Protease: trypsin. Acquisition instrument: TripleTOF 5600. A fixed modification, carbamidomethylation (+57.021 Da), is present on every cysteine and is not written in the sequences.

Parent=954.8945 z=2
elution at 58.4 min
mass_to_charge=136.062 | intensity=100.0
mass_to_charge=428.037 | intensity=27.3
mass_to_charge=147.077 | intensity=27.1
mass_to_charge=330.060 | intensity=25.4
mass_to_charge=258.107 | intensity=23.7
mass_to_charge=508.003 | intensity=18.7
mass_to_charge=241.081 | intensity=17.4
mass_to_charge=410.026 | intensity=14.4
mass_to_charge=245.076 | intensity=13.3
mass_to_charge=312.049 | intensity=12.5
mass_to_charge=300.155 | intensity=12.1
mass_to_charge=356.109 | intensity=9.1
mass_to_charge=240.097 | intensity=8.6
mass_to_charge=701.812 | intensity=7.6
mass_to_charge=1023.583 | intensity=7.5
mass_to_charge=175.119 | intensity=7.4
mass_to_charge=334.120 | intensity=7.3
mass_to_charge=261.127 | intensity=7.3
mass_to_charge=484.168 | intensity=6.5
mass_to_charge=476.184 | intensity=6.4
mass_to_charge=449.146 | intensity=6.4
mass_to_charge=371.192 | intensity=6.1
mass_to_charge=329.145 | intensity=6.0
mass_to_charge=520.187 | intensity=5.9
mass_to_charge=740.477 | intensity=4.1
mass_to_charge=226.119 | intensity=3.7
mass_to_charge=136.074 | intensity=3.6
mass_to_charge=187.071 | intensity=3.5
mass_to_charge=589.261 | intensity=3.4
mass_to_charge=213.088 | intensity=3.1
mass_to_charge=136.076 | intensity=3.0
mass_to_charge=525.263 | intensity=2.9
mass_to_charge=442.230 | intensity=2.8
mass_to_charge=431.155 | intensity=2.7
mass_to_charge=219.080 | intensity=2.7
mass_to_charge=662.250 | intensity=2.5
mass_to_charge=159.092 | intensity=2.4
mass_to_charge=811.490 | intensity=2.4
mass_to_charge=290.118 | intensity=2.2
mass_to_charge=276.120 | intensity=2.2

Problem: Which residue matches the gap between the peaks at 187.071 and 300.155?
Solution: The spacing comes out at 113.084. That corresponds to leucine or isoleucine (L/I), residue mass 113.084.

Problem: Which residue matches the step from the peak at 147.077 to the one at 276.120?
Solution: The gap is 129.043, which matches glutamate (E), residue mass 129.043.

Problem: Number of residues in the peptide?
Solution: It has 16 residues.

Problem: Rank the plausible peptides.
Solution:
1) DAIAAM[+15.9949]WDELQEEDEQ | 99%

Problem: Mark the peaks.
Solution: 147.077 y1 | 159.092 imm. W | 187.071 b2 | 258.107 y2-H2O | 276.120 y2 | 290.118 int AAM[+15.9949] | 300.155 b3 | 371.192 b4 | 431.155 int WDE | 442.230 b5 | 449.146 int M[+15.9949]WD | 520.187 y4 | 525.263 b6-CH4SO | 589.261 b6

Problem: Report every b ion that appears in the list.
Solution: b2, b3, b4, b5 and b6.

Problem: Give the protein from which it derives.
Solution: Molecular chaperone (FME62_06390, A0AAW9USM7), residues 169 to 184 (not unique: other genes encoding it, 3).

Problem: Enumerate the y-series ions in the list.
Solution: y1, y2 and y4.